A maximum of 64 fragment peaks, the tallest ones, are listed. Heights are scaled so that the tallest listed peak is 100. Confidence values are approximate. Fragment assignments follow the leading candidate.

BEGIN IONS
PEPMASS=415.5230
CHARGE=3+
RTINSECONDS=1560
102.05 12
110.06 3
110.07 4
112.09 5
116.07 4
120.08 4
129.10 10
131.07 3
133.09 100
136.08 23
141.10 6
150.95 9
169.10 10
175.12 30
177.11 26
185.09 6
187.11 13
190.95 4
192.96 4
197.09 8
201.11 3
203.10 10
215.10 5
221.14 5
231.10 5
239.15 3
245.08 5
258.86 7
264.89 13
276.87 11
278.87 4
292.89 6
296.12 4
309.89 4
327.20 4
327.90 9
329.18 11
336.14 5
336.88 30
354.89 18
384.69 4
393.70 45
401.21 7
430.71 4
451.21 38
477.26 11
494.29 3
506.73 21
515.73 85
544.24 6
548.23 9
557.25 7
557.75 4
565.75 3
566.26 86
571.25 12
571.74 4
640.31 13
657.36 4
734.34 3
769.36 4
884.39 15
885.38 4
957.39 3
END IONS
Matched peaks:
y1 +R: 175.12
y3 +YR: 494.29
y4++ +Y: 329.18
y5++ +E: 393.70
y6++ +D: 451.21
y7++ +E: 515.73
y8++ +T: 566.26
b2 +(+42.01)-AT: 215.10
y3-NH3: 477.26
y4-NH3: 640.31
y5-NH3: 769.36
y5-H2O++: 384.69
y6-NH3: 884.39
y7-H2O++: 506.73
y8-H2O++: 557.25
y8-NH3++: 557.75
b2-H2O: 197.09
a2: 187.11
internal-TE-CO: 203.10
internal-TE: 231.10
internal-ED: 245.08
imm E: 102.05
imm R-NH3: 112.09
imm Y: 136.08
Assignment: (+42.01)-ATEDEYYRR
Confidence: 99%
Next best: none close
Modified residues: acetylation on the N-terminus
Calculated monoisotopic mass: 1243.5469 Da
Cleavages seen: 7 of 8

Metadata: The sample material stems from Homo sapiens. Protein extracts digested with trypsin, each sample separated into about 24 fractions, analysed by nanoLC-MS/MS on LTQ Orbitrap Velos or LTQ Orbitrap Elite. Digestion: trypsin. For these spectra the fragmentation method was HCD.